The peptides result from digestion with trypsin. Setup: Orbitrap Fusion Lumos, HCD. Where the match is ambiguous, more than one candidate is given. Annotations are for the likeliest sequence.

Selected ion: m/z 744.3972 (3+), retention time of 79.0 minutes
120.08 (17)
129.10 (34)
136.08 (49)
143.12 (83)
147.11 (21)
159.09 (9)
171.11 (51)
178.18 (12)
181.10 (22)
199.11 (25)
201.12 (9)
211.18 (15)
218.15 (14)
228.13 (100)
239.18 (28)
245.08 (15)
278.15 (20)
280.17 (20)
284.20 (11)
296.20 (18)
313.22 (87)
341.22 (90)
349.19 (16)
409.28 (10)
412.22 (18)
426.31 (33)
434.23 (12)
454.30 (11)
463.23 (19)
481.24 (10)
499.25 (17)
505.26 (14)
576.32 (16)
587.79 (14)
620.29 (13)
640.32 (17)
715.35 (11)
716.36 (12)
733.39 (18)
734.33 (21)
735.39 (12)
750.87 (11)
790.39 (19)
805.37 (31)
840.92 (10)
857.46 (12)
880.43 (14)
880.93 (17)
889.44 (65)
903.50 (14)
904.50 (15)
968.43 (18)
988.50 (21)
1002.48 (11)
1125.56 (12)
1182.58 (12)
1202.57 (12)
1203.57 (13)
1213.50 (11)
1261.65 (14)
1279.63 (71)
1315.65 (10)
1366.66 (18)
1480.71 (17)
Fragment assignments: y1+ +K = 147.11, y2+ +M = 278.15, y3+ +A = 349.19, y4+ +N = 463.23, y5+ +L = 576.32, y8+ +D[-18.0106]AI = 857.46, y9+ +M = 988.50, y10+ +H = 1125.56, y11+ +G = 1182.58, y12+ +P = 1279.63, y12++ = 640.32, y13+ +S = 1366.66, y14+ +N = 1480.71, y15++ +V = 790.39, y16++ +T = 840.92, y17++ +P = 889.44, b2+ +GI = 171.11, b3+ +G = 228.13, b4+ +L = 341.22, b5+ +I = 454.30, y1-H2O+ = 129.10, y17-NH3++ = 880.93, a2+ = 143.12, a4+ = 313.22, a5+ = 426.31, internal PT-H2O = 181.10, internal PT = 199.11, internal TV = 201.12, internal IGL = 284.20, internal PTVN = 412.22, internal PTVNS = 499.25
Best match: GIGLIPTVNSPGHMD[-18.0106]AILNAMK (confidence 85%)
Modified residues: dehydration on D15 | Elemental formula: C98H163N27O28S2 | Theoretical neutral mass: 2230.1602 Da | Matched intensity: 65% | Bond coverage: 18 of 21 | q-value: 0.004 | Residues the ladder does not order: G1-I2, D15-I17